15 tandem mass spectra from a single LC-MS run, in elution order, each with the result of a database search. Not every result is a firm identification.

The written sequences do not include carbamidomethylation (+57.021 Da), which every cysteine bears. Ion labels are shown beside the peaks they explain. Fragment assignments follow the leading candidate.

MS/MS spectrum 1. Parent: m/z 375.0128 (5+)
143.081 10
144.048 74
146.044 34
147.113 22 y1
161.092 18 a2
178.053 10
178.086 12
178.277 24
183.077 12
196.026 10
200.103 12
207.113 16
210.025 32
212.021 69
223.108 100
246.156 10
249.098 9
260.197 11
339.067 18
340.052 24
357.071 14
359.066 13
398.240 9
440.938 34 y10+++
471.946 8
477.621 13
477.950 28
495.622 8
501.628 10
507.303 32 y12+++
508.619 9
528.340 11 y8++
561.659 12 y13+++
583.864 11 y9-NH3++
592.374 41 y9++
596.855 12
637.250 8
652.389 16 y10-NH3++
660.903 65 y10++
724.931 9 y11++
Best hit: TSYAQHQQVRQIRKK
Reliability: 0.99
Calculated mass: 1870.0286 Da; Error: -0.5 ppm; Intensity explained: 31%; Bonds covered: 7 of 14

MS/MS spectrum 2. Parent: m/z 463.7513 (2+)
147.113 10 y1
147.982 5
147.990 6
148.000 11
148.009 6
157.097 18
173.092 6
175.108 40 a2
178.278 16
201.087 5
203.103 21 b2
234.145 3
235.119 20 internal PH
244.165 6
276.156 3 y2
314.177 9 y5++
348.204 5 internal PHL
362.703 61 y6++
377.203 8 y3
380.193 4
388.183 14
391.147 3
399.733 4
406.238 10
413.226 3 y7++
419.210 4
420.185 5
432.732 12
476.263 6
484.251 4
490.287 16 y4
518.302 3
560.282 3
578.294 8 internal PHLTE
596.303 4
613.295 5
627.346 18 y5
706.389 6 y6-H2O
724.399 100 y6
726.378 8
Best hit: TTPHLTEK
Reliability: 0.99
Calculated mass: 925.4869 Da; Error: +1.2 ppm; Intensity explained: 66%; Bonds covered: 7 of 7

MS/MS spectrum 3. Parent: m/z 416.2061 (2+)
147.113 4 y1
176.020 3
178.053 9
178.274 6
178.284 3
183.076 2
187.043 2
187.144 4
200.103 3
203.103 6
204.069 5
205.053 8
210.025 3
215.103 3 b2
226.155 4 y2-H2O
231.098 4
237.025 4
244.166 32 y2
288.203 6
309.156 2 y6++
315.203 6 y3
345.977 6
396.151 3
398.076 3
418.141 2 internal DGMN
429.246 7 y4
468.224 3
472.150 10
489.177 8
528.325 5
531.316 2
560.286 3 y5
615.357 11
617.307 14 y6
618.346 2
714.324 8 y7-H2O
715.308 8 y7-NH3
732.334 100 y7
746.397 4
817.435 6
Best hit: VDGMNAPK
Reliability: 0.99
Calculated mass: 830.3956 Da; Error: +2.4 ppm; Intensity explained: 59%; Bonds covered: 7 of 7
Likely also present: TEAQAMSGARPK (3+), giving 231.098 (b2), 528.325 (y5), 615.357 (y6), 746.397 (y7), 817.435 (y8)

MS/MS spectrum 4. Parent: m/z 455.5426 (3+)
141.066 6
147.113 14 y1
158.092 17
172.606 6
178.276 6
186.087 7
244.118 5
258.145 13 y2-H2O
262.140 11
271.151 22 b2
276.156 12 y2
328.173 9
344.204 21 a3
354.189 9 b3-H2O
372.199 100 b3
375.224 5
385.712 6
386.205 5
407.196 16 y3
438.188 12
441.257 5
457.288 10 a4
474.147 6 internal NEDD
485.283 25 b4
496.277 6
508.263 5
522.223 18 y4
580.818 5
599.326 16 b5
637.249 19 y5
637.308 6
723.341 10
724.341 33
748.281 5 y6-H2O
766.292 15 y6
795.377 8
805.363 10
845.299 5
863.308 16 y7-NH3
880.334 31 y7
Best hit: RNTLNEDDMEK
Reliability: 0.99
Calculated mass: 1363.6038 Da; Error: +1.6 ppm; Intensity explained: 66%; Bonds covered: 9 of 10

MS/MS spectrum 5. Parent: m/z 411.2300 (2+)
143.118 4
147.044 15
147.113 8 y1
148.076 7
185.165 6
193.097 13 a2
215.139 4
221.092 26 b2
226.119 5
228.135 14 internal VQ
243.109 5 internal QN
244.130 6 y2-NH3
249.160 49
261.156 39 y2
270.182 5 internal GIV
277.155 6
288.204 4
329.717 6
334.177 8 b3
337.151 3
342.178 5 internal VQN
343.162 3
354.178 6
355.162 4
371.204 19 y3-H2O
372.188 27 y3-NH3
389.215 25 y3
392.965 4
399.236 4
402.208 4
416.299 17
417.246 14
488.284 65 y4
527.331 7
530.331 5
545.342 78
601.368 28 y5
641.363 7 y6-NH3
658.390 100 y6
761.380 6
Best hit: YGIVQNK
Reliability: 0.99
Calculated mass: 820.4443 Da; Error: +1.4 ppm; Intensity explained: 61%; Bonds covered: 6 of 6

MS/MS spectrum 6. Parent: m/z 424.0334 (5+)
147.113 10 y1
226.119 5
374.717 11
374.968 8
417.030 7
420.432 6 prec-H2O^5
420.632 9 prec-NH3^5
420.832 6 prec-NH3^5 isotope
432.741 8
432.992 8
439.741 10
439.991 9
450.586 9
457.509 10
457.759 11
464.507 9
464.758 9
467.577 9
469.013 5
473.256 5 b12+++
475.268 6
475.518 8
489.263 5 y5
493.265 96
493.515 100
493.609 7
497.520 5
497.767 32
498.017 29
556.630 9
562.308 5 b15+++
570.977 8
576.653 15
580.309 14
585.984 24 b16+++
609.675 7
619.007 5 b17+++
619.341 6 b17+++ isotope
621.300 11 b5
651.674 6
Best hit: ARYTEAERARGRPLGAVDK
Reliability: 0.90
Calculated mass: 2115.1297 Da; Error: +0.4 ppm; Intensity explained: 17%; Bonds covered: 7 of 18

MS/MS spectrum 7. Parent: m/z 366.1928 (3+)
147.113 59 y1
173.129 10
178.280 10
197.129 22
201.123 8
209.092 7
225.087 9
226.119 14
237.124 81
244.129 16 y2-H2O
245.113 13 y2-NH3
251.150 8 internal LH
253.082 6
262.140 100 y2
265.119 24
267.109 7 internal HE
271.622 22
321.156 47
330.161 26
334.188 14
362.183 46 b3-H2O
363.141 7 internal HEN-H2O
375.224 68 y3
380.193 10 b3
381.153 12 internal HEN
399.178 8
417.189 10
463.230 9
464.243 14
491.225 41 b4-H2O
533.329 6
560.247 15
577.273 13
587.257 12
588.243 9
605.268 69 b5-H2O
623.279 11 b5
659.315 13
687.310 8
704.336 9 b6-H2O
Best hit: ELHENVLDK
Reliability: 0.99
Calculated mass: 1095.5560 Da; Error: +0.5 ppm; Intensity explained: 53%; Bonds covered: 5 of 8

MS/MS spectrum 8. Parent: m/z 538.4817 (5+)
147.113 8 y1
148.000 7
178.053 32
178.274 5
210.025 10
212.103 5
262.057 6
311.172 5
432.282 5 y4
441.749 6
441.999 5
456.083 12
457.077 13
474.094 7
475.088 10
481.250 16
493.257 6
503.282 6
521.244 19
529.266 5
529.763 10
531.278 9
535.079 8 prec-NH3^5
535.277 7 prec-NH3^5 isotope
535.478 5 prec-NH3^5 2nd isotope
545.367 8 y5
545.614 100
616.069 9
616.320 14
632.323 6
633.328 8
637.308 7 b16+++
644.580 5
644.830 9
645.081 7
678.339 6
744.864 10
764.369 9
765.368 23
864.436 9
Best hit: INHEGEVNRARYMPQNPHIIATK
Reliability: 0.60

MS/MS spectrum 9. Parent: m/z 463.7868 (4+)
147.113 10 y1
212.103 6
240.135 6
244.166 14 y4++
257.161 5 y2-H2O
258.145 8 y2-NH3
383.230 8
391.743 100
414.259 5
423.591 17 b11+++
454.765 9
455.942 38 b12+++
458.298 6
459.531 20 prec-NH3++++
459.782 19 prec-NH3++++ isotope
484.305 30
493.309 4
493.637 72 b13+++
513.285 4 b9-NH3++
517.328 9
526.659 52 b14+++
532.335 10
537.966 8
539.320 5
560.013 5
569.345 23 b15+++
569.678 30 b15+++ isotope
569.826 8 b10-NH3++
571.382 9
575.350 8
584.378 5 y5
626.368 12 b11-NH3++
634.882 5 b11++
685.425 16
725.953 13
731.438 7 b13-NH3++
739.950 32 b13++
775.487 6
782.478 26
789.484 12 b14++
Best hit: SRNATRSRILLPIVQK
Reliability: 0.90
Calculated mass: 1851.1166 Da; Error: +0.8 ppm; Intensity explained: 58%; Bonds covered: 5 of 15

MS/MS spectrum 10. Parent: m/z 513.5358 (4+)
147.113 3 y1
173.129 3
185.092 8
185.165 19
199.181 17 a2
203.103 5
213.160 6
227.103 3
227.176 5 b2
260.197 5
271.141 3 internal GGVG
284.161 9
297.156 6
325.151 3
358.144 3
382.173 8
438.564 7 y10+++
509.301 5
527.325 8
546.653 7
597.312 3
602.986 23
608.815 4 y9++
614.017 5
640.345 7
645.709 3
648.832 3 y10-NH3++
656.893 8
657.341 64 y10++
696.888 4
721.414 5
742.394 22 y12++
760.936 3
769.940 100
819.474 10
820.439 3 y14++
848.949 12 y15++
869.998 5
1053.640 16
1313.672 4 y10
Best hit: ILQGGVGIPHIRWYGQEK
Reliability: 0.90
Calculated mass: 2050.1112 Da; Error: +1.4 ppm; Intensity explained: 34%; Bonds covered: 7 of 17

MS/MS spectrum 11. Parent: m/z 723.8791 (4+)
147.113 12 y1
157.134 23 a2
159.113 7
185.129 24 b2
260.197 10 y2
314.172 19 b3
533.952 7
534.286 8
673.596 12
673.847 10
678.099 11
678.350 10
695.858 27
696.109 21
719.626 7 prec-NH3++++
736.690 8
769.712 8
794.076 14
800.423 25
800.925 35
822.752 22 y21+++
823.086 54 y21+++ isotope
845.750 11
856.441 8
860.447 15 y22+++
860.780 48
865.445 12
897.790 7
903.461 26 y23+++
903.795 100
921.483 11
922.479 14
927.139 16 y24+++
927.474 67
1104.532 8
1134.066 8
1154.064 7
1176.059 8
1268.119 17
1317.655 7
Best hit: LAEISHRLEGFYGERFGEDVVEVIK
Reliability: 0.90
Calculated mass: 2891.4818 Da; Error: +1.9 ppm; Intensity explained: 30%; Bonds covered: 6 of 24

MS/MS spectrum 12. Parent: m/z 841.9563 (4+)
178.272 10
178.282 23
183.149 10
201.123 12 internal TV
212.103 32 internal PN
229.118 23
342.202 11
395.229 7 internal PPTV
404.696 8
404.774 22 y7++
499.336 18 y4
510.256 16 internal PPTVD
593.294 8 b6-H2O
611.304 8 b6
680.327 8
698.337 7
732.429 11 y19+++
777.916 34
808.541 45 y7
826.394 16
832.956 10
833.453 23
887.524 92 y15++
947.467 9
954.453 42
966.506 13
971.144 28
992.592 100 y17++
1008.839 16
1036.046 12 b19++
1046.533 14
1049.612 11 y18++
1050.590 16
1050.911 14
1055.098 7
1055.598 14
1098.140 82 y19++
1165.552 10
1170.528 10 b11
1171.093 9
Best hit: ESPPTVDSTQQPNPLPLRLPEMEPLVPRVK
Reliability: 0.90
Calculated mass: 3363.7861 Da; Error: +3.0 ppm; Intensity explained: 56%; Bonds covered: 8 of 29

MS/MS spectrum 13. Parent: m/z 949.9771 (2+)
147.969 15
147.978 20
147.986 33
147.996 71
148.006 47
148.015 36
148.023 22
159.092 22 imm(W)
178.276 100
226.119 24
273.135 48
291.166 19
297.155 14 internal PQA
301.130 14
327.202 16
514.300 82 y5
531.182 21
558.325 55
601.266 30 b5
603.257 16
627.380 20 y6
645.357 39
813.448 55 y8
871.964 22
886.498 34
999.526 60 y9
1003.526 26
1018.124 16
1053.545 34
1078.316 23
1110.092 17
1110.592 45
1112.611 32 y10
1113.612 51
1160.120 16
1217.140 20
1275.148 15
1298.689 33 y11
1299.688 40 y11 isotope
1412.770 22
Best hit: NPEM(+15.99)LWLWGELPQAAK
Reliability: 0.90
Calculated mass: 1897.9397 Da; Error: -0.0 ppm; Intensity explained: 29%; Bonds covered: 6 of 15

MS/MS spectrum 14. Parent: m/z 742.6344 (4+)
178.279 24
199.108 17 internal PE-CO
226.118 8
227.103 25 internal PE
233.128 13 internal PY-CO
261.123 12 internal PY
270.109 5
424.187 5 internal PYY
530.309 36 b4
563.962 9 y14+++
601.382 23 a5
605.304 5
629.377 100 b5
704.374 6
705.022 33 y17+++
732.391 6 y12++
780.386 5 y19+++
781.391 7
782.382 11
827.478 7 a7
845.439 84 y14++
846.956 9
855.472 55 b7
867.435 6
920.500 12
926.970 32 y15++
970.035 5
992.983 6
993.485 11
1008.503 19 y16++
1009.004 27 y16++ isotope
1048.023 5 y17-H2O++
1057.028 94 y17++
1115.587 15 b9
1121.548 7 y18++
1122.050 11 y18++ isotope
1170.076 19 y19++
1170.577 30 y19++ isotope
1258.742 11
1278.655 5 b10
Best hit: RLPYVPEPYYPESGWDRLRELFGK
Reliability: 0.90
Calculated mass: 2966.5079 Da; Error: +0.2 ppm; Intensity explained: 84%; Bonds covered: 8 of 23

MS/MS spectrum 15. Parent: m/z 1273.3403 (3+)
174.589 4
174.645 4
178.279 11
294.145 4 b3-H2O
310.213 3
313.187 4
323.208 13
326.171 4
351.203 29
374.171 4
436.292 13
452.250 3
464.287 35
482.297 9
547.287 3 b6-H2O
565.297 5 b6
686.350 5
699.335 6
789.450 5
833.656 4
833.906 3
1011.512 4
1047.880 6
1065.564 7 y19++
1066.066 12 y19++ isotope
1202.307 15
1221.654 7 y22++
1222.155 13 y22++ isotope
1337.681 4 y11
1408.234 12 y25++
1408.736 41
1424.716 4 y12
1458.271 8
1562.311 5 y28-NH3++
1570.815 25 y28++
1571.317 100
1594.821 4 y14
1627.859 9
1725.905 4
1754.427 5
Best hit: (+42.01)-ATPGPVIPEVPFEPSKPPVIEGLSPTVYRNPESFK
Reliability: 0.60

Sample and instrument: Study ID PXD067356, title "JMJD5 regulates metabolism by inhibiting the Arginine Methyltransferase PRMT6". The study covers Homo sapiens and Mus musculus. Experimental condition: genotype: JMJD5 wild type. The enzyme used for digestion was trypsin. Instrument = Orbitrap Fusion Lumos; fragmentation = HCD.